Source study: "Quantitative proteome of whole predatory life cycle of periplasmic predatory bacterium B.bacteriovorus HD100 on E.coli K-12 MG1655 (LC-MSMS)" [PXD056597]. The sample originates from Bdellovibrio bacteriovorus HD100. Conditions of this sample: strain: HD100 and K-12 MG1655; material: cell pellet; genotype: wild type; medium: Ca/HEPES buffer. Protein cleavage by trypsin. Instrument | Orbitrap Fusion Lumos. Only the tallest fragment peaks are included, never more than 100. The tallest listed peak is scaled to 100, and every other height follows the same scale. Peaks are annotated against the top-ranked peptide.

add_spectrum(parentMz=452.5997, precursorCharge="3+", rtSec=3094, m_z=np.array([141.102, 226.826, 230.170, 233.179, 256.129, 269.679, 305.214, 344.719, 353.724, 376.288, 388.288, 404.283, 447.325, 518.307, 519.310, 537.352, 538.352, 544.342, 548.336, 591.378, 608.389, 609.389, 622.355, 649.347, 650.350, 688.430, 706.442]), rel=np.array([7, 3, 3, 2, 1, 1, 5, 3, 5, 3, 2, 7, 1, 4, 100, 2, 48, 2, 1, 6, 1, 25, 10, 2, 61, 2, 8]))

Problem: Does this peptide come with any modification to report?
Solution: Yes. Mods: a TMTpro tag on the N-terminus and a TMTpro tag on K7.

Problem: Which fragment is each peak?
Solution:
538.352,y2 +SK[+304.2071]
269.679,y2(2+)
609.389,y3 +A
706.442,y4 +P
353.724,y4(2+)
404.283,b1 +[+304.2071]-V
519.310,b2 +D
650.350,b3 +M
591.378,y3-18
688.430,y4-18
344.719,y4-18(2+)
376.288,a1
622.355,a3
256.129,internal PAS
305.214,intact tag

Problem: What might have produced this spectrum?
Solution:
#1 [+304.2071]-VDMPASK[+304.2071] (0.99)

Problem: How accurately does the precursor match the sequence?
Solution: Error -0.2 ppm vs. calculated m/z 452.5998.

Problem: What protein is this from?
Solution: Small ribosomal subunit protein uS8 (rpsH, Q6MJ26), residues 22 to 28.

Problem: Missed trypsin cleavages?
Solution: No, none.